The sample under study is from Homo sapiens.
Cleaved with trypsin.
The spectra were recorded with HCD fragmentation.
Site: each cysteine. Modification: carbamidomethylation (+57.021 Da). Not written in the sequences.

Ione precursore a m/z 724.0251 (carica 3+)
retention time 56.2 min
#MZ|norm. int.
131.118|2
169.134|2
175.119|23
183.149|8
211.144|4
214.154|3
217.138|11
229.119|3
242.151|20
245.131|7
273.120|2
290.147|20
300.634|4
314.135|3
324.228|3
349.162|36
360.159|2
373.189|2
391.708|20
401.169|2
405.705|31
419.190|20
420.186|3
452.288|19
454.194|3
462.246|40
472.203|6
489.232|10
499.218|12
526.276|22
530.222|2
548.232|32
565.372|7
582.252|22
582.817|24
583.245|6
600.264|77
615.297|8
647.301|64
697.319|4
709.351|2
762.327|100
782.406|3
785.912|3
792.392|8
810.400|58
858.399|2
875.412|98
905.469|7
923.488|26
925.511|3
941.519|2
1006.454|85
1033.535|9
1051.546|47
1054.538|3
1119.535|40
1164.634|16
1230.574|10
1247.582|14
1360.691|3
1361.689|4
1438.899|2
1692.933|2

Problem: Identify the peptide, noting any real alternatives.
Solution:
#1 TPDSAQPLLQLMLDVEEDR (95%)

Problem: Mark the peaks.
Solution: 175.119 -> y1; 183.149 -> internal PL-CO; 211.144 -> internal PL; 214.154 -> internal LQ-CO; 217.138 -> internal LM-CO; 229.119 -> internal LD; 242.151 -> internal LQ; 245.131 -> internal LM; 273.120 -> y2-NH3; 290.147 -> y2; 314.135 -> b3; 324.228 -> internal PLL; 360.159 -> internal MLD; 373.189 -> internal QLM; 401.169 -> b4; 419.190 -> y3; 452.288 -> internal QPLL; 454.194 -> b5-H2O; 472.203 -> b5; 499.218 -> internal PDSAQ; 530.222 -> y4-H2O; 548.232 -> y4; 565.372 -> internal PLLQL; 582.252 -> b6-H2O; 600.264 -> b6; 615.297 -> y10-H2O^2+; 647.301 -> y5; 697.319 -> b7; 762.327 -> y6; 782.406 -> a8; 785.912 -> y13^2+; 792.392 -> b8-H2O; 810.400 -> b8; 875.412 -> y7; 905.469 -> b9-H2O; 923.488 -> b9; 1006.454 -> y8; 1033.535 -> b10-H2O; 1051.546 -> b10; 1119.535 -> y9; 1164.634 -> b11; 1230.574 -> y10-NH3; 1360.691 -> y11; 1361.689 -> y11 M+1